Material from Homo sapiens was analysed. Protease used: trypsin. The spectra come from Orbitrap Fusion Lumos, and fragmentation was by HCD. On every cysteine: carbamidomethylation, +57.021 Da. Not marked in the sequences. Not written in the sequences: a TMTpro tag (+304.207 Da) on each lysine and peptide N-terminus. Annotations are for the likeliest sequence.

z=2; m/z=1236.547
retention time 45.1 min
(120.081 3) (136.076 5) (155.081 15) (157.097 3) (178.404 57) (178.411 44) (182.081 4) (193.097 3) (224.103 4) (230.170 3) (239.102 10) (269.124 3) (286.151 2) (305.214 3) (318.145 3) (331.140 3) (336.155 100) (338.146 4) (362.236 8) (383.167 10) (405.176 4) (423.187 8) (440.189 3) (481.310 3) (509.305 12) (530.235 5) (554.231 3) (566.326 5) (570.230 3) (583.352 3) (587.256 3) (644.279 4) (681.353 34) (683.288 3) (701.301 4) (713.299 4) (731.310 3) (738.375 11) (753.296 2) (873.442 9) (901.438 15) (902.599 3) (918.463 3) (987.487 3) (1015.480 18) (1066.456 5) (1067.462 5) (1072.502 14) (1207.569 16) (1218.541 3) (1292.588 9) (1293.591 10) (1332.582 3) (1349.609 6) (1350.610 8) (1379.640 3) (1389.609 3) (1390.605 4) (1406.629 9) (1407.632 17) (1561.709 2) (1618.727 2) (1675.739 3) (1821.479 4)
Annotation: {"182.081": "y1 +Y", "239.102": "y2 +G", "336.155": "y3 +P", "423.187": "y4 +S", "1066.456": "y12", "362.236": "b1 +G", "509.305": "b2 +F", "566.326": "b3 +G", "681.353": "b4 +D", "738.375": "b5 +G", "901.438": "b6 +Y", "1015.480": "b7 +N", "1072.502": "b8 +G", "1292.588": "b10 +YG", "1349.609": "b11 +G", "1406.629": "b12 +G", "318.145": "y3-H2O", "405.176": "y4-H2O", "1218.541": "b9-NH3", "1332.582": "b11-NH3", "1389.609": "b12-NH3", "481.310": "a2", "873.442": "a6", "987.487": "a7", "155.081": "internal-GP", "269.124": "internal-GGGP", "383.167": "internal-PGGGN", "530.235": "internal-PGGGNF", "120.081": "imm. F", "136.076": "imm. Y", "305.214": "cleaved tag", "1067.462": "y12 iso1", "1293.591": "b10 iso1", "1350.610": "b11 iso1", "1390.605": "b12-NH3 iso1"}
Proposed sequence: GFGDGYNGYGGGPGGGNFGGSPGY (99%)
PTMs: only the fixed ones; Formula: C104[13C]7H147N27[15N]2O36; Observed mass: 2471.079 Da; Peptide ends: one end was not made by the enzyme